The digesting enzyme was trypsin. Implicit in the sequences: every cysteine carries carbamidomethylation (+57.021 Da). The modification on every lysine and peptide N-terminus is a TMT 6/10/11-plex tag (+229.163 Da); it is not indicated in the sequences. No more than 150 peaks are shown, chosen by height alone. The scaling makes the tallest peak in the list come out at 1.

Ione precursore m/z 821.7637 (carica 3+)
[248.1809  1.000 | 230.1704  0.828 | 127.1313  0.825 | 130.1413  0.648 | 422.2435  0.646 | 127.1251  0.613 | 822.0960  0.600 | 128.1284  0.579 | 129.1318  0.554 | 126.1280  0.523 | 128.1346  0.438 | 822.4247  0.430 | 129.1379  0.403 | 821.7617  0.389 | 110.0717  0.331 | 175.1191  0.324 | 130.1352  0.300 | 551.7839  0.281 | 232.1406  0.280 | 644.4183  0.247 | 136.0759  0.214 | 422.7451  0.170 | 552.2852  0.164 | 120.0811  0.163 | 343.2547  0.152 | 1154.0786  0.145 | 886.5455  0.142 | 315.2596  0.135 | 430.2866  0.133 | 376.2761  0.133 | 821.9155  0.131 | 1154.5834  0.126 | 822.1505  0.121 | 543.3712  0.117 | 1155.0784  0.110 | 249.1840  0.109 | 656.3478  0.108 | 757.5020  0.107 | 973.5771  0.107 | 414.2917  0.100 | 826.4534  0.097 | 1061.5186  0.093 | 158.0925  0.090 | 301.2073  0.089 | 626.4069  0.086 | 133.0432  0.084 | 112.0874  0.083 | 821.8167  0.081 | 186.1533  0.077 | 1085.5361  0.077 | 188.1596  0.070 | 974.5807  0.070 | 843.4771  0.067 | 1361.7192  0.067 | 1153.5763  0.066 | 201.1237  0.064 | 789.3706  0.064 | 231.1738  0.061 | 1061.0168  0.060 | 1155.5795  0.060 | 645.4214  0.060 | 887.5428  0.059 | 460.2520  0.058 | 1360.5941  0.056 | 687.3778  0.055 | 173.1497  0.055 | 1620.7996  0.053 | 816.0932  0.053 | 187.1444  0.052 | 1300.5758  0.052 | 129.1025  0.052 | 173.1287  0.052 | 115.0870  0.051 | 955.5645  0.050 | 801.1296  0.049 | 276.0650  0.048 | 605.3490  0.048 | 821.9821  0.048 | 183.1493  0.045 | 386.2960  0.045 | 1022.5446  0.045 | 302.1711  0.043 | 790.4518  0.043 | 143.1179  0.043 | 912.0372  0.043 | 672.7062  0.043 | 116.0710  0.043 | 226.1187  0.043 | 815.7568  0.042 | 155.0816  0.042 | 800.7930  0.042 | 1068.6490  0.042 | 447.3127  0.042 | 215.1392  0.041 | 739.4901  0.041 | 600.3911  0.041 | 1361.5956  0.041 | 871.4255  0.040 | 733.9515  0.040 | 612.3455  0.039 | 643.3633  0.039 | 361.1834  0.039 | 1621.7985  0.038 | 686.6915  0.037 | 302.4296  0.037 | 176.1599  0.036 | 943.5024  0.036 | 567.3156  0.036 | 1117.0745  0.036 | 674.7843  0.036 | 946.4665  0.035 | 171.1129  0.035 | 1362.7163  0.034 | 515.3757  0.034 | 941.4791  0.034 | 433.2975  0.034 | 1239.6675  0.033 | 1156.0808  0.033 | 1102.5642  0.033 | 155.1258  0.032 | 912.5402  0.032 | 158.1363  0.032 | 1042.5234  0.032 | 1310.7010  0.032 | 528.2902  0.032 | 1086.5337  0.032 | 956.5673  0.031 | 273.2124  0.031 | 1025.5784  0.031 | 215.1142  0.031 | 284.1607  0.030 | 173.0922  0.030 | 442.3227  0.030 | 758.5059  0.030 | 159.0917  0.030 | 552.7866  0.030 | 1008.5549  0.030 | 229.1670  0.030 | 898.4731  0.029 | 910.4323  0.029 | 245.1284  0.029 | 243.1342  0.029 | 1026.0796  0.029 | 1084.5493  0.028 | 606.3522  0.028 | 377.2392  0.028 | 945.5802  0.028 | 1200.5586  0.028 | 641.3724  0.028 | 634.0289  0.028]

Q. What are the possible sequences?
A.
1. LSLTIESLCDSGDGLGRVEGR: 0.99

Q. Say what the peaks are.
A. 112.0874 is imm(R-NH3) | 126.1280 is reporter ion | 127.1251 is reporter ion | 127.1313 is reporter ion | 128.1284 is reporter ion | 128.1346 is reporter ion | 129.1318 is reporter ion | 129.1379 is reporter ion | 130.1352 is reporter ion | 130.1413 is reporter ion | 133.0432 is imm(C(cam)) | 143.1179 is int GL-CO | 158.0925 is y1-NH3 | 171.1129 is int GL | 173.1287 is int SL-CO | 175.1191 is y1 | 187.1444 is int LT-CO | 201.1237 is int SL | 215.1142 is y2-NH3 | 215.1392 is int LT | 230.1704 is cleaved tag | 231.1738 is cleaved tag iso1 | 232.1406 is y2 | 243.1342 is int IE | 276.0650 is int CD | 284.1607 is int SLT-H2O | 302.1711 is int SLT | 315.2596 is a1 | 343.2547 is b1 | 361.1834 is y3 | 422.2435 is y8(2+) | 422.7451 is y8(2+) iso1 | 430.2866 is b2 | 460.2520 is y4 | 515.3757 is a3 | 543.3712 is b3 | 551.7839 is y11(2+) | 552.2852 is y11(2+) iso1 | 552.7866 is y11(2+) iso2 | 626.4069 is b4-H2O | 644.4183 is b4 | 645.4214 is b4 iso1 | 656.3478 is y6-NH3 | 739.4901 is b5-H2O | 757.5020 is b5 | 758.5059 is b5 iso1 | 789.3706 is y15(2+) | 815.7568 is precursor-H2O(3+) | 816.0932 is precursor-H2O(3+) iso1 | 821.7617 is precursor(3+) | 826.4534 is y8-NH3 | 843.4771 is y8 | 886.5455 is b6 | 887.5428 is b6 iso1 | 910.4323 is y17(2+) | 941.4791 is y9-NH3 | 945.5802 is a7 | 955.5645 is b7-H2O | 956.5673 is b7-H2O iso1 | 973.5771 is b7 | 974.5807 is b7 iso1 | 1061.0168 is y20(2+) | 1061.5186 is y20(2+) iso1 | 1068.6490 is b8-H2O | 1084.5493 is y11-H2O | 1085.5361 is y11-NH3 | 1086.5337 is y11-NH3 iso1 | 1102.5642 is y11 | 1200.5586 is y12-NH3 | 1360.5941 is y13-NH3 | 1361.5956 is y13-NH3 iso1 | 1361.7192 is b10 | 1362.7163 is b10 iso1 | 1620.7996 is b13 | 1621.7985 is b13 iso1

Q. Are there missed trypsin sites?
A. Missed cleavages: 1; C-terminal to R17.